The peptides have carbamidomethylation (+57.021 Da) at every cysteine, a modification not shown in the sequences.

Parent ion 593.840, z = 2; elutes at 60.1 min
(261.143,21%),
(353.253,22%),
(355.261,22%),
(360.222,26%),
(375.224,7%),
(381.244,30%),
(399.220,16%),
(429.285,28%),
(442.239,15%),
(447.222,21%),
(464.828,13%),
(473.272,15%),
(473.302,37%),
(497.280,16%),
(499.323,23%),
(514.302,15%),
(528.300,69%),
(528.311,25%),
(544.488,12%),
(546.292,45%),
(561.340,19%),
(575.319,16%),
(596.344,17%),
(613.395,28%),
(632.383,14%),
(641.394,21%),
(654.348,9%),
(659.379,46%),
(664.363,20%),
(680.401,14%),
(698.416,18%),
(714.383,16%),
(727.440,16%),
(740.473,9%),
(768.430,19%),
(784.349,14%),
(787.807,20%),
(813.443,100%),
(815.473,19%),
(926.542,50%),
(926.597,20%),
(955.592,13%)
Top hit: FVLADIPGLIE, probability 98%
Molecular formula: C57H91N11O16 | Theoretical neutral mass: 1185.6645 Da | Matched intensity: 40% | Protein: GTPase Obg/CgtA (cgtA, B8GYI7) | Position in protein: 209-219 | Organism: Caulobacter vibrioides | Observed mass: 1185.665 Da | Residues the ladder does not order: F1-L3, A4-D5, P7-G8, I10-E11
Interpreted peaks: y2 (261.143), b3 (360.222), internal VLAD (399.220), y5 (528.300), b5 (546.292), y6 (641.394), b6 (659.379), b8 (813.443), b9 (926.542)

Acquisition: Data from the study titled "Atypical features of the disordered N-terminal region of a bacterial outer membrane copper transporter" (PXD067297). Taxonomy: Caulobacter vibrioides NA1000. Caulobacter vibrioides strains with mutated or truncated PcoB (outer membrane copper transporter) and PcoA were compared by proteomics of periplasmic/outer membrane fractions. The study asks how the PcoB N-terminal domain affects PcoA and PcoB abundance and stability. Sample details: strain: NA1000; medium: PYE. For digestion, trypsin was used. Which instrument? timsTOF Pro.